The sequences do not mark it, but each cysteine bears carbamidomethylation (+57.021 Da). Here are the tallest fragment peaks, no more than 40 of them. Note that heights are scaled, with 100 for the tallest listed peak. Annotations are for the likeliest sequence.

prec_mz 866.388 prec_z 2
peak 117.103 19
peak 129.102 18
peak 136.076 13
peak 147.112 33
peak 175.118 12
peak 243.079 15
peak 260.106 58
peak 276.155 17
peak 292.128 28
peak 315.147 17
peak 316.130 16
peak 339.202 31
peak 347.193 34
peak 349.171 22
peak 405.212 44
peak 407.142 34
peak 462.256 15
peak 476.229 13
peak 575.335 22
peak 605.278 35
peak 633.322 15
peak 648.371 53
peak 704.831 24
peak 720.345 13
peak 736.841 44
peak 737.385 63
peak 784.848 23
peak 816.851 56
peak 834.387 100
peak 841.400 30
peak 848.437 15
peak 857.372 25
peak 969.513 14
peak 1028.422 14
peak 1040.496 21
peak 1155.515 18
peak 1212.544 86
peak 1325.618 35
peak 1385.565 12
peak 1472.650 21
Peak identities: 147.112 (y1+), 276.155 (y2+), 347.193 (y3+), 476.229 (y4+), 605.278 (y5+), 841.400 (y7+), 1040.496 (y9+), 1155.515 (y10+), 1212.544 (y11+), 1325.618 (y12+), 1472.650 (y13+), 736.841 (y13++), 816.851 (y14++), 260.106 (b2+), 407.142 (b3+), 1028.422 (b9+), 1385.565 (b12+), 129.102 (y1-H2O+), 784.848 (y14-CH4SO++), 834.387 (prec-CH4SO++), 857.372 (prec-H2O++)
Proposed peptides: {"VCM[Oxidation]LGDAQHVEEAEK": "near certain, 99%"}
PTMs: oxidation on M3 | Elemental formula: C70H114N20O27S2 | Calculated monoisotopic mass: 1730.7604 Da | Matched intensity: 62% | Bonds covered: 13 of 14 | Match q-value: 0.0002 | Observed mass: 1730.761 Da | Order not fixed by the main ion series: A7-Q8

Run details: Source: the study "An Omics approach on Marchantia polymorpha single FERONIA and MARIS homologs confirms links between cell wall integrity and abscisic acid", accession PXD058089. The material is from Marchantia polymorpha. The sample: run type: fraction series; material: thallus with rhizoids; pooled conditions: Tak-1, Tak-2, Mpfer-1, Mpmri-1; extract: strong cation exchange fractionation; fraction: SCX fraction 6. Protease for the digest: trypsin. Measured on Q Exactive Plus (HCD).